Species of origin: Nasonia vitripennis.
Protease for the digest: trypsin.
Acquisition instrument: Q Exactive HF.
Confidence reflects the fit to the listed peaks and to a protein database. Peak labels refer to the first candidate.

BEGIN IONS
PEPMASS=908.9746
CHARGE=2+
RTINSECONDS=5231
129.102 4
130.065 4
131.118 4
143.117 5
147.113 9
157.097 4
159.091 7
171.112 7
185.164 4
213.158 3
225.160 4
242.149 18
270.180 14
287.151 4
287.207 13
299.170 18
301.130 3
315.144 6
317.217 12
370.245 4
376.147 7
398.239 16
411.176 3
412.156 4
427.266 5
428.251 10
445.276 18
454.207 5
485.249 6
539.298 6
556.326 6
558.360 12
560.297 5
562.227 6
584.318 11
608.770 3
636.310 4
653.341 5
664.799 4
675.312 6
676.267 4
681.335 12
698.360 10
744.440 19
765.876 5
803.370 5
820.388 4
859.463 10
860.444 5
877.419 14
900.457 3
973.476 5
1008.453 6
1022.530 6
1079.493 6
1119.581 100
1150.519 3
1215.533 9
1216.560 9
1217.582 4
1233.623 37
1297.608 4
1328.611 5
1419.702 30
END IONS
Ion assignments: a2+ = 129.102; internal-GL-CO = 143.117; y1+ = 147.113; b2+ = 157.097; immonium W = 159.091; internal-GL = 171.112; internal-LQ = 242.149; b3+ = 270.180; internal-QW-CO = 287.151; internal-GLQ = 299.170; internal-WN = 301.130; internal-QW = 315.144; y3+ = 317.217; a4+ = 370.245; internal-PYD = 376.147; b4+ = 398.239; y4-H2O+ = 427.266; y4-NH3+ = 428.251; y4+ = 445.276; internal-GLQW = 485.249; a5+ = 556.326; y5+ = 558.360; y9++ = 560.297; internal-PYDW = 562.227; b5+ = 584.318; internal-PYDWI = 675.312; b6-NH3+ = 681.335; b6+ = 698.360; y6+ = 744.440; y12-NH3++ = 765.876; internal-PYDWIQ = 803.370; y7+ = 859.463; precursor-NH3++ = 900.457; y8+ = 1022.530; y9+ = 1119.581; y10+ = 1233.623; y11+ = 1419.702
Leading candidate: VGLQWNPYDWIQGIK (prob. 0.99)
Modified residues: none
Precursor error: +2.1 ppm
Cleavages seen: 12 of 14
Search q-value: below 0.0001
Precursor neutral mass: 1815.935 Da
Order taken from the database: V1-G2, G13-I14
Probably co-isolated: SVLDSHEDNFAIVFAAMGVNMETAR/3 at m/z 908.76, with y8+ = 877.419; y9+ = 1008.453; y10+ = 1079.493; b11+ = 1215.533; y12+ = 1297.608; b12+ = 1328.611